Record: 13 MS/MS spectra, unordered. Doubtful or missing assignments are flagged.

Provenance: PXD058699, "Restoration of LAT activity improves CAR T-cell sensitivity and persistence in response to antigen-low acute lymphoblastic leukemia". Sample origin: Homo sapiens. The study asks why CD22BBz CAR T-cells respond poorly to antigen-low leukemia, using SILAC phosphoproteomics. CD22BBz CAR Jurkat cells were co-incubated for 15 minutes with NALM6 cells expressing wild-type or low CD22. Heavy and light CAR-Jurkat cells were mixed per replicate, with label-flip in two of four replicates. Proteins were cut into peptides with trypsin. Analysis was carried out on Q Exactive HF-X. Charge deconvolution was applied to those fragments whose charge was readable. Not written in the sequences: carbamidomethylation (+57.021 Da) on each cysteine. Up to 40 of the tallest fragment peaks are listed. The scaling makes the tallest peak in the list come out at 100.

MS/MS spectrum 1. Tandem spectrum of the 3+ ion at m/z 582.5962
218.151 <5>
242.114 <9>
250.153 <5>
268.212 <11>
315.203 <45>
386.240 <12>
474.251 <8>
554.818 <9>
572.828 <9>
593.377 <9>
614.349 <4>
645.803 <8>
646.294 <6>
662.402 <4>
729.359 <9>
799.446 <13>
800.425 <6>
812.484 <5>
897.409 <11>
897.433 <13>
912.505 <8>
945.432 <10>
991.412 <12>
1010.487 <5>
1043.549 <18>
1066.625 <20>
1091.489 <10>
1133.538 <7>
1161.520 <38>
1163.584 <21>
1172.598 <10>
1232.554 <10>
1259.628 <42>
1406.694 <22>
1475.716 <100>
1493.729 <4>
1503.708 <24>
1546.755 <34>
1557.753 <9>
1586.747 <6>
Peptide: T[Phospho]ASFSESRADEVAPAK, probability 0.70; TAS[Phospho]FSESRADEVAPAK, probability 0.25
Localization is not certain.
Source protein: ATP-citrate synthase (ACLY, P53396)
Residues: 453-468
Observed mass: 1744.767 Da
Assignments for the first candidate:
218.151 y2
242.114 b3-98
315.203 y3
386.240 y4
614.349 y6
800.425 y8
1043.549 y10
1172.598 y11
1259.628 y12
1406.694 y13
1475.716 y14-18
1493.729 y14
1546.755 y15-18

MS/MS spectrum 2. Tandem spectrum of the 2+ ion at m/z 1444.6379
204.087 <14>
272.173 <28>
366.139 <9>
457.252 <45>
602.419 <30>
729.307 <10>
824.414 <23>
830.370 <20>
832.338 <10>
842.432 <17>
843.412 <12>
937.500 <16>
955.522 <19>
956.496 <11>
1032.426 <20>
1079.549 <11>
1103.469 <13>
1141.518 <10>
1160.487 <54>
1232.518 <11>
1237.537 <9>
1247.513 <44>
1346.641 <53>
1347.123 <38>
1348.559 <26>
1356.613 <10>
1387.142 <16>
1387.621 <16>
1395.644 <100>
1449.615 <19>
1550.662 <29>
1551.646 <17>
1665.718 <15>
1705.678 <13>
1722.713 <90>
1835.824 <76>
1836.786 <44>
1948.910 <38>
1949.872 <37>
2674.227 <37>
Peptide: LTLS[Phospho]GSDSVILGDTTTSGASDEEDGQPR, probability 0.35; LTLSGS[Phospho]DSVILGDTTTSGASDEEDGQPR, probability 0.25; LT[Phospho]LSGSDSVILGDTTTSGASDEEDGQPR, probability 0.20; LTLSGSDS[Phospho]VILGDTTTSGASDEEDGQPR, probability 0.10
Localization is not certain.
Source protein: Serine incorporator 3 (SERINC3, Q13530)
Residues: 364-391
Observed mass: 2887.261 Da
Assignments for the first candidate:
272.173 y2
457.252 y4
830.370 y7
842.432 b9-98
955.522 b10-98
1032.426 y9
1103.469 y10
1160.487 y11
1247.513 y12
1348.559 y13
1395.644 precursor-98(2+)
1449.615 y14
1550.662 y15
1705.678 y17-17
1722.713 y17
1835.824 y18
1948.910 y19

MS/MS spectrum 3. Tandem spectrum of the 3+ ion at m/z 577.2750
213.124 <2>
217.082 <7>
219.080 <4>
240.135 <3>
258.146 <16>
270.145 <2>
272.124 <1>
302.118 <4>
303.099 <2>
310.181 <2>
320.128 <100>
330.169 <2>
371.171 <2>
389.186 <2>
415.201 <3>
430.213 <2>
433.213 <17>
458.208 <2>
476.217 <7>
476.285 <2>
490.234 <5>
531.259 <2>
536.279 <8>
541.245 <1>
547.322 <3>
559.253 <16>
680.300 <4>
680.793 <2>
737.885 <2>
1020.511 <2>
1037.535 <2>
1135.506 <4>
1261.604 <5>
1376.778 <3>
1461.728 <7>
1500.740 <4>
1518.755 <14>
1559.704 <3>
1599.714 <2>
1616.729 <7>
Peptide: LGSLSARSDS[Phospho]EATISR, probability 0.50; LGSLSARS[Phospho]DSEATISR, probability 0.25; LGSLS[Phospho]ARSDSEATISR, probability 0.15
Localization is not certain.
Source protein: Centrosomal protein of 170 kDa (CEP170, Q5SW79)
Residues: 1158-1173
Observed mass: 1728.803 Da
Assignments for the first candidate:
240.135 b3-18
258.146 b3
330.169 y6-17(2+)
476.285 y4
547.322 y5
680.300 y12(2+)
1261.604 y12-98
1461.728 y14-98
1518.755 y15-98
1559.704 y14
1599.714 y15-17
1616.729 y15

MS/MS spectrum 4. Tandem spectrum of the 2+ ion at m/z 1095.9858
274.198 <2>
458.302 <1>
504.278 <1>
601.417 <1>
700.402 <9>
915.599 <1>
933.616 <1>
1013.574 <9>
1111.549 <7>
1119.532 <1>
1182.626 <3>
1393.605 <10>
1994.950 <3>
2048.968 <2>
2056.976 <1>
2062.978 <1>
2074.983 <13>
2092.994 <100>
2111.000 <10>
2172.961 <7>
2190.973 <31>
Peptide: SFSASQSTDREGAS[Phospho]PVTEVR, probability 0.50
Observed mass: 2189.957 Da
Assignments:
504.278 y4
700.402 y6
1182.626 y11-98
1393.605 b14-98
2190.973 precursor

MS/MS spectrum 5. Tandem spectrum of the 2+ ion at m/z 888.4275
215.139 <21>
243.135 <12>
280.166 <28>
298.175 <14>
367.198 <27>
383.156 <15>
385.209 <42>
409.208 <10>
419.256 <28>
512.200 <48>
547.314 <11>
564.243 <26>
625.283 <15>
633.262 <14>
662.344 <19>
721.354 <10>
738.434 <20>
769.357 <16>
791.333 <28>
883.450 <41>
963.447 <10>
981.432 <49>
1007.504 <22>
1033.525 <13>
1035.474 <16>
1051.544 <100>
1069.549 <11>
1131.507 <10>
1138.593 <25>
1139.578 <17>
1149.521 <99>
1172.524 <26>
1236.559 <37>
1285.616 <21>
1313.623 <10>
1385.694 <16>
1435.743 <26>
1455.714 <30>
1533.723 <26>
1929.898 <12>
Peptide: ELPSLSPAPDTGLS[Phospho]PSK, probability 0.50; ELPSLSPAPDTGLSPS[Phospho]K, probability 0.40
Localization is not certain.
Source protein: Phosphatidylinositol 4-kinase beta (PI4KB, Q9UBF8)
Residues: 253-269
Observed mass: 1774.840 Da
Assignments for the first candidate:
215.139 a2
243.135 b2
280.166 int(LPS-18)
298.175 int(LPS)
385.209 int(PSLS)
409.208 b4-18
769.357 y7
883.450 y9-98
981.432 y9
1007.504 b10
1051.544 y11-98
1131.507 y11-18
1149.521 y11
1236.559 y12
1435.743 y15-98
1533.723 y15

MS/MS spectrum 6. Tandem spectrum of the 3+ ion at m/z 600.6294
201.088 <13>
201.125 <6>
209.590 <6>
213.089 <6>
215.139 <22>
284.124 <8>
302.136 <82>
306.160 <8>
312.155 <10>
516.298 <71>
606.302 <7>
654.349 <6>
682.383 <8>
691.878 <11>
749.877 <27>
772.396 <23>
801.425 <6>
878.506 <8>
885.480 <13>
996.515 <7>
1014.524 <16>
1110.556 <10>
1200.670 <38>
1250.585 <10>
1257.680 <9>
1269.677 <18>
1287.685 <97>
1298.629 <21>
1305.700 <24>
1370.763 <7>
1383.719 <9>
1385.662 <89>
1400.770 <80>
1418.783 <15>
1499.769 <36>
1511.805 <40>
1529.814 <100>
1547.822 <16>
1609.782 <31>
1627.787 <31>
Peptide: TAEISSTALRSS[Phospho]PIMR, probability 0.75; TAEISSTALRS[Phospho]SPIMR, probability 0.20
Localization is not certain.
Source protein: Inositol hexakisphosphate and diphosphoinositol-pentakisphosphate kinase 2 (PPIP5K2, O43314)
Residues: 1161-1176
Observed mass: 1798.866 Da
Assignments for the first candidate:
201.088 int(AE)
201.125 int(IS)
284.124 b3-18
302.136 b3
306.160 y2
516.298 y4
606.302 y10(2+)
749.877 y13(2+)
1110.556 y9
1287.685 y12-98
1298.629 y11
1385.662 y12
1400.770 y13-98
1529.814 y14-98
1609.782 y14-18
1627.787 y14

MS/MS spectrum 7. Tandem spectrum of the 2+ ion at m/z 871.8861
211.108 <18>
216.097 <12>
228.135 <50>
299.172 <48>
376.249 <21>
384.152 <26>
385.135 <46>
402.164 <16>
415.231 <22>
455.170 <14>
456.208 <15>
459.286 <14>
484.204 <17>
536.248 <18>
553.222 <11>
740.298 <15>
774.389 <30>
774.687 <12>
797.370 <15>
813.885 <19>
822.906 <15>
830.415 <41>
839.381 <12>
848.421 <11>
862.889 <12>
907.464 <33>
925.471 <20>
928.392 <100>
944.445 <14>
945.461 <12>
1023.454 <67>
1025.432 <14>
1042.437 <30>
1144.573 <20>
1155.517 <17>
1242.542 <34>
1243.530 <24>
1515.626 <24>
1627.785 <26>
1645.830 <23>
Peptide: VQAYEEPSVASS[Phospho]PNGK, probability 0.75; VQAYEEPSVAS[Phospho]SPNGK, probability 0.15
Localization is not certain.
Source protein: Ribonucleases P/MRP protein subunit POP1 (POP1, Q99575)
Residues: 719-734
Observed mass: 1741.758 Da
Assignments for the first candidate:
211.108 b2-17
228.135 b2
299.172 b3
415.231 y4
740.298 y7
822.906 precursor-98(2+)
862.889 precursor-18(2+)
925.471 y10-98
1023.454 y10
1515.626 y14

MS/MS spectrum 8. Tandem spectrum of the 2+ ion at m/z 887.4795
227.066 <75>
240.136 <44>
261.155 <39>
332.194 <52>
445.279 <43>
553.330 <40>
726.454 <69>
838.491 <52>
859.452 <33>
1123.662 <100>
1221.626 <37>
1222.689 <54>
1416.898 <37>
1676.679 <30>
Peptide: KEPVVGGTLS[Phospho]PLALANK, probability 0.75; KEPVVGGT[Phospho]LSPLALANK, probability 0.15
Localization is not certain.
Source protein: Period circadian protein homolog 1 (PER1, O15534)
Residues: 695-711
Observed mass: 1772.944 Da
Assignments for the first candidate:
240.136 b2-18
261.155 y2
332.194 y3
445.279 y4
553.330 b5
726.454 y7
838.491 precursor-98(2+)
1123.662 y12-98
1221.626 y12

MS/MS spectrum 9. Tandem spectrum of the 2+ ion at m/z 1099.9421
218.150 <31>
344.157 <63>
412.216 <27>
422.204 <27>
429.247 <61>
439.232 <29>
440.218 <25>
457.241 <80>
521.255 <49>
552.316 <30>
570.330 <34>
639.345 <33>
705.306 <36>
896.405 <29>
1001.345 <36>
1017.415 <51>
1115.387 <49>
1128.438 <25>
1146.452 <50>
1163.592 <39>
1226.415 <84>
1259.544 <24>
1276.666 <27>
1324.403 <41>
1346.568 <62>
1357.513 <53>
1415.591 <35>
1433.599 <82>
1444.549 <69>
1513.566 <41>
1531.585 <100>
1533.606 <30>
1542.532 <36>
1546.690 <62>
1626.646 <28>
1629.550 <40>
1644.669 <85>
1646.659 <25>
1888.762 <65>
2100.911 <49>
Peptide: ASQGLLSSIENS[Phospho]ES[Phospho]DSSEAK, probability 0.80; ASQGLLSSIENS[Phospho]ESDSS[Phospho]EAK, probability 0.05; ASQGLLSSIENS[Phospho]ESDS[Phospho]SEAK, probability 0.05
Localization is not certain.
Source protein: Telomere-associated protein RIF1 (RIF1, Q5UIP0)
Residues: 1541-1560
Observed mass: 2197.870 Da
Assignments for the first candidate:
218.150 y2
344.157 b4
429.247 a5
439.232 b5-18
440.218 b5-17
457.241 b5
521.255 y5
552.316 b6-18
570.330 b6
639.345 b7-18
705.306 y7-98
1001.345 y9-98
1115.387 y10-98
1324.403 y11-18
1357.513 y12-98
1444.549 y13-98
1531.585 y14-98
1542.532 y13
1629.550 y14
1644.669 y15-98

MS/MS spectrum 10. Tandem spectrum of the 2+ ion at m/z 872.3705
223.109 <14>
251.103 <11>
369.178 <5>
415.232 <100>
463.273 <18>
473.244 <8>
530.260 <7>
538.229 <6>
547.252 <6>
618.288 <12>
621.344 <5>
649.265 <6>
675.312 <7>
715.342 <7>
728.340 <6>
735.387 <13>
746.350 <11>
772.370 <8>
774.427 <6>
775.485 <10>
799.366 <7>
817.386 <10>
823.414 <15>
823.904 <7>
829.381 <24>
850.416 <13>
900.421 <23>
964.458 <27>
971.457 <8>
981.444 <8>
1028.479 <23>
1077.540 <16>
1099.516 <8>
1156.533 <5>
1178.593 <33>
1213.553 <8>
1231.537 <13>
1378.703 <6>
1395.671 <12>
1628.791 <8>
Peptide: SYLS[Phospho]GGAGAAGGGGADPGNK, probability 0.98
Modified residues: phosphorylation on S4
Mass error: +0.2 ppm
Source protein: Transcriptional repressor protein YY1 (YY1, P25490)
Residues: 184-203
Observed mass: 1742.726 Da
Residues whose order the peaks leave open: S1-Y2, L3-S4, G13-A15, P17-K20
Assignments:
223.109 a2
251.103 b2
415.232 y4
530.260 y5
547.252 b6-98
618.288 b7-98
675.312 b8-98
715.342 y8
746.350 b9-98
817.386 b10-98
829.381 y10
900.421 y11
971.457 y12
1028.479 y13
1099.516 y14
1156.533 y15
1213.553 y16
1231.537 b16-98
1395.671 y18-98

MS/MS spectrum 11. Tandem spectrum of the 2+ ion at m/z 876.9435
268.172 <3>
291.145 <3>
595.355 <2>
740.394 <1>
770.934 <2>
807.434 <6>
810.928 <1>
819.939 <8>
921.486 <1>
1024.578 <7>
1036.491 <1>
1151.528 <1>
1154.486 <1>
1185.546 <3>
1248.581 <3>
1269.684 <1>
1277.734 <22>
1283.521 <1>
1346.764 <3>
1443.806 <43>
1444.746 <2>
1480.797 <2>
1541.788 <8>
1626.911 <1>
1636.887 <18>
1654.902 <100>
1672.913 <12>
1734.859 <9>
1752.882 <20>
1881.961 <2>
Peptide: NPPS[Phospho]PRPSQLPVLDR, probability 0.90
Modified residues: phosphorylation on S4
Mass error: +0.3 ppm
Source protein: Helicase SRCAP (SRCAP, Q6ZRS2)
Residues: 3013-3027
Observed mass: 1751.872 Da
Residues whose order the peaks leave open: N1-P2, P5-R6, P7-R15
Assignments:
291.145 b3-18
770.934 y14-98(2+)
810.928 y14-18(2+)
1024.578 y9
1277.734 y11
1346.764 y12-98
1443.806 y13-98
1444.746 y12
1480.797 b14-98
1541.788 y13
1752.882 precursor

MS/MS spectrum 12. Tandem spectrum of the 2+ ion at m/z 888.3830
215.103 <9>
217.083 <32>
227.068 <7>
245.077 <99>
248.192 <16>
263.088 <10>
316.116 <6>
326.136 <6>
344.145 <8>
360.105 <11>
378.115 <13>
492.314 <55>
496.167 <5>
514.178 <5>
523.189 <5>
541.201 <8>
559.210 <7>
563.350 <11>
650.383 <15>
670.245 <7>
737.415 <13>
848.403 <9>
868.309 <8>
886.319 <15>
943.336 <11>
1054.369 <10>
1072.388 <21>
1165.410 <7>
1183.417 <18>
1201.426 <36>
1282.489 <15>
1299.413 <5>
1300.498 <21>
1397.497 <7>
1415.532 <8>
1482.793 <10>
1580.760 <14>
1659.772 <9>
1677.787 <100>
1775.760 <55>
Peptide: TQRS[Phospho]EEYEAEGQLR, probability 0.35; TQRSEEY[Phospho]EAEGQLR, probability 0.10; T[Phospho]QRSEEYEAEGQLR, probability 0.10
Localization is not certain.
Observed mass: 1774.751 Da
Assignments for the first candidate:
1775.760 precursor

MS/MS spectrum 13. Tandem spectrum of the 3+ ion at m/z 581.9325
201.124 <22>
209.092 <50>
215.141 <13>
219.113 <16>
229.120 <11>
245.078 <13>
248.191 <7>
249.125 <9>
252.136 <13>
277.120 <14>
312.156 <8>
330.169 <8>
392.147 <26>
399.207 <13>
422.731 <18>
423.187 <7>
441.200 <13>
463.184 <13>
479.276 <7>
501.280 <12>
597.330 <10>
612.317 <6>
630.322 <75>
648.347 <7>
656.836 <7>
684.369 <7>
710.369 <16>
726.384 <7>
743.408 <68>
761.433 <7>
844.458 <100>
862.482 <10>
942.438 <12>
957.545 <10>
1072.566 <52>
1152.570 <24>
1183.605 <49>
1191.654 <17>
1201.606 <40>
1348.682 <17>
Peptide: EPAFEDITLES[Phospho]ERK, probability 0.99
Modified residues: phosphorylation on S11
Mass error: -0.4 ppm
Source protein: Pre-mRNA-processing factor 40 homolog A (PRPF40A, O75400)
Residues: 777-790
Observed mass: 1742.776 Da
Residues whose order the peaks leave open: E1-I7, T8-K14
Assignments:
201.124 int(DI-28)
209.092 b2-18
215.141 int(IT)
219.113 int(AF)
229.120 int(DI)
245.078 int(ED)
249.125 int(FE-28)
277.120 int(FE)
312.156 int(DIT-18)
330.169 int(DIT)
392.147 int(FED)
422.731 y7-98(2+)
463.184 int(AFED)
479.276 y8-98(2+)
501.280 y4-98
630.322 y5-98
710.369 y12-98(2+)
743.408 y6-98
844.458 y7-98
942.438 y7
957.545 y8-98
1072.566 y9-98
1201.606 y10-98
1348.682 y11-98